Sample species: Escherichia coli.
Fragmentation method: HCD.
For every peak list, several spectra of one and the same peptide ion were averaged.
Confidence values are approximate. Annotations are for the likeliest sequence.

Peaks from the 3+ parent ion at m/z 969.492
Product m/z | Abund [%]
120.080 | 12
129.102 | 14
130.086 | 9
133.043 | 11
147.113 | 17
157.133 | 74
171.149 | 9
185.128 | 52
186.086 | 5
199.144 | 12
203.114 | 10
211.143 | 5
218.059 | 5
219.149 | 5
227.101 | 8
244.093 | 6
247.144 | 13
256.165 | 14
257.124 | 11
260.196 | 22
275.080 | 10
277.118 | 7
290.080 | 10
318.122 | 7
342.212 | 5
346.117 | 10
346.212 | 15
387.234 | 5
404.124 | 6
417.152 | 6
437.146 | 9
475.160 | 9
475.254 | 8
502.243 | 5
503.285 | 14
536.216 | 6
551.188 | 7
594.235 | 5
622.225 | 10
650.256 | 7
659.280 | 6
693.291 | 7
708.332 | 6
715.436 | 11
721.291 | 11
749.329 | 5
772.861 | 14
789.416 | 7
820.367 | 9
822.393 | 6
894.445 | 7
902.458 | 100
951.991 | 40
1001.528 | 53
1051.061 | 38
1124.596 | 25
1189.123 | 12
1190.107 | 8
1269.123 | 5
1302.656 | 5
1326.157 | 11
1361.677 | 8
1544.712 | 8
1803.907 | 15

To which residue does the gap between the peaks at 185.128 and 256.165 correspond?
That is a gap of 71.037, so it matches alanine (A) (residue mass 71.037).

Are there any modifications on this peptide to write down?
Yes, this peptide has carbamidomethylation on C6.

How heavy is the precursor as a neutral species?
The neutral mass is 2905.454 Da, from (m/z − 1.00728) × 3.

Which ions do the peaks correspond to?
147.11	y1
260.20	y2
503.29	y4
715.44	y6
789.42	y13 2+
1803.91	y15
902.46	y15 2+
951.99	y16 2+
1001.53	y17 2+
1051.06	y18 2+
1124.60	y19 2+
1189.12	y20 2+
1269.12	y21 2+
1326.16	y23 2+
1361.68	y24 2+
185.13	b2
256.17	b3
659.28	b7
129.10	y1-H2O
130.09	y1-NH3
157.13	a2
171.15	internal VV-CO
186.09	internal AGG
199.14	internal VV
218.06	internal GC[+57.0215]
219.15	internal FV-CO
227.10	internal PE
244.09	internal NE
247.14	internal FV
275.08	internal GGC[+57.0215]
277.12	internal EF
290.08	internal C[+57.0215]E
346.12	internal AGGC[+57.0215]
346.21	internal FVV
404.12	internal GGC[+57.0215]E
437.15	internal C[+57.0215]EF
475.25	internal EFVV
536.22	internal C[+57.0215]EFV
120.08	immonium F
133.04	immonium C(cam)

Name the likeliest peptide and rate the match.
AIAGGC[+57.0215]EFVVVPEVEFSREDLVNEIK
Chance of being right: 0.99

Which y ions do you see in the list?
y1, y2, y4, y6, y13, y15, y16, y17, y18, y19, y20, y21, y23 and y24.

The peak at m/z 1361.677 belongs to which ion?
The ion at m/z 1361.677 is y24 2+, corresponding to the last 24 residues (AGGCEFVVVPEVEFSREDLVNEIK), charge 2+.

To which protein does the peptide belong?
ATP-dependent 6-phosphofructokinase isozyme 1 (pfkA, P0A796), residues 182 to 207.